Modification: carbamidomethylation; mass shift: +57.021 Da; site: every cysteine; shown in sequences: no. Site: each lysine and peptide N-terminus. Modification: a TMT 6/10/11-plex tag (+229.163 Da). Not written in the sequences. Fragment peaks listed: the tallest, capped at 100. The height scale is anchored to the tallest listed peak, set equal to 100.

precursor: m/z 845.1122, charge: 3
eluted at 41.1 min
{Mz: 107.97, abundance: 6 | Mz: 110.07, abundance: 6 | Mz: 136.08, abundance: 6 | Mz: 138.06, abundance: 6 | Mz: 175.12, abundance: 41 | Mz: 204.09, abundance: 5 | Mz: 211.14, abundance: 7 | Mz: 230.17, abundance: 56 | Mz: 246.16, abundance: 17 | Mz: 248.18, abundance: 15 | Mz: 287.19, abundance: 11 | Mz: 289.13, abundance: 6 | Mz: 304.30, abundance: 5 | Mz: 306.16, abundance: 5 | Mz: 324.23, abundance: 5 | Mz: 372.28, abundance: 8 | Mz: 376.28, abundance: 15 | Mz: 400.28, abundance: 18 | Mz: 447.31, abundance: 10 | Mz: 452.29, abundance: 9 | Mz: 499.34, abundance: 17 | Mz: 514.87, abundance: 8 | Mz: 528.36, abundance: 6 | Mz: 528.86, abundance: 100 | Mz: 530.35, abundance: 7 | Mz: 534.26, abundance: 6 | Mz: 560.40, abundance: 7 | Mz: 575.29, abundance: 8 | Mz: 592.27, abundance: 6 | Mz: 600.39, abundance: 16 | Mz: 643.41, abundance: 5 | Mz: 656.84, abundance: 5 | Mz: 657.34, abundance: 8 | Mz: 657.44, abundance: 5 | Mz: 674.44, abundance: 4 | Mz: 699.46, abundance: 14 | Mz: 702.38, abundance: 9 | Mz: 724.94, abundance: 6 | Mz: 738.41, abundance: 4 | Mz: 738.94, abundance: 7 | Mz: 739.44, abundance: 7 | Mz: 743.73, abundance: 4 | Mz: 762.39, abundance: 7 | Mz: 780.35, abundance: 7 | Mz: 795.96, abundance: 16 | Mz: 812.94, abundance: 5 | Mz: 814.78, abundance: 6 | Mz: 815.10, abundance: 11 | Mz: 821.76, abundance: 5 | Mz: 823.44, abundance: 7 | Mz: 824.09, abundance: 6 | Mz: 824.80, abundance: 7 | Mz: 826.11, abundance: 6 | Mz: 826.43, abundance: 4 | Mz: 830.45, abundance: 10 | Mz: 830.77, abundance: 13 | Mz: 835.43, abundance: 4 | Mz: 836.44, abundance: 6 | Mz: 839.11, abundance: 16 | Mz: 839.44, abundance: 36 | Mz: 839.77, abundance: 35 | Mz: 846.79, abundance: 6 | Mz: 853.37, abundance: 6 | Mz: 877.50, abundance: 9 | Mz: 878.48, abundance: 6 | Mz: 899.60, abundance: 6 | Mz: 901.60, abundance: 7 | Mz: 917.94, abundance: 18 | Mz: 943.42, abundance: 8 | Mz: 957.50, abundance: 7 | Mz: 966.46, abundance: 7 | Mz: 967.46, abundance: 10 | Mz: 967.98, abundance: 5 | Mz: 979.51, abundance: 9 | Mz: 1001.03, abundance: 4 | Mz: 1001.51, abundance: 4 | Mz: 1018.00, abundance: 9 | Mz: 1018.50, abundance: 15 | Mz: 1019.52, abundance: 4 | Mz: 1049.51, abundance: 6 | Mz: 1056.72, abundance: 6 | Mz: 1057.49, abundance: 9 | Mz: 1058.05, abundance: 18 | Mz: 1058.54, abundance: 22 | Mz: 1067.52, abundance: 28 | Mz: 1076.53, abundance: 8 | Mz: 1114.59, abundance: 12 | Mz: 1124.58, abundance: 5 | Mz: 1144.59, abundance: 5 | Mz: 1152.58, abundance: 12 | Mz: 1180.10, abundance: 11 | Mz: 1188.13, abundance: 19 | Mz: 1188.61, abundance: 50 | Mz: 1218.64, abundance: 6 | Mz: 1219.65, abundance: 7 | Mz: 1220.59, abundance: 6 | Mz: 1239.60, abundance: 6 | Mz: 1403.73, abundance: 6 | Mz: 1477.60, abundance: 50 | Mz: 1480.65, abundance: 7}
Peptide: GLVTVKPCYNYCSNIMR
Probability: 99%
Other possibilities: none close
Mods: only the fixed ones
Monoisotopic mass: 2532.3057 Da
Intensity explained: 52%
Cleavages seen: 14 of 16
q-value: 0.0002
From protein: Glypican 4 (Gpc4, Q642B0)
Position in protein: 259-275
Species: Rattus norvegicus
Neutral mass: 2532.315 Da
Peak identities: 528.86 is b(6) 2+ | 230.17 is cleaved tag | 1477.60 is y(11) | 175.12 is y(1) | 839.44 is precursor-NH3 3+ | 1067.52 is y(15) 2+ | 1058.54 is y(15)-H2O 2+ | 917.94 is y(12) 2+ | 400.28 is b(2) | 1058.05 is b(14) 2+ | 499.34 is b(3) | 600.39 is b(4) | 839.11 is precursor-H2O 3+ | 795.96 is b(10) 2+ | 1018.50 is y(14) 2+ isotope | 699.46 is b(5) | 1114.59 is b(15) 2+ | 287.19 is b(1) | 1180.10 is b(16) 2+ | 967.46 is y(13) 2+ | 1018.00 is y(14) 2+ | 877.50 is b(11) 2+ | 372.28 is a(2) | 943.42 is y(7) | 957.50 is b(12) 2+ | 780.35 is y(6) | 738.94 is b(9) 2+ | 1056.72 is b(6) | 136.08 is imm Y | 289.13 is y(2)-NH3 | 306.16 is y(2) | 1001.03 is b(13) 2+

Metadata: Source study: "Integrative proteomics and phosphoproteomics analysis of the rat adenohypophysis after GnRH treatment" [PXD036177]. Species: Rattus norvegicus. Experimental condition: material: adenohypophysis; multiplexed conditions: negative control and GnRH (gonadorelin) treated. Digestion protease: trypsin. The measurements used Q Exactive HF as the mass spectrometer and HCD for fragmentation.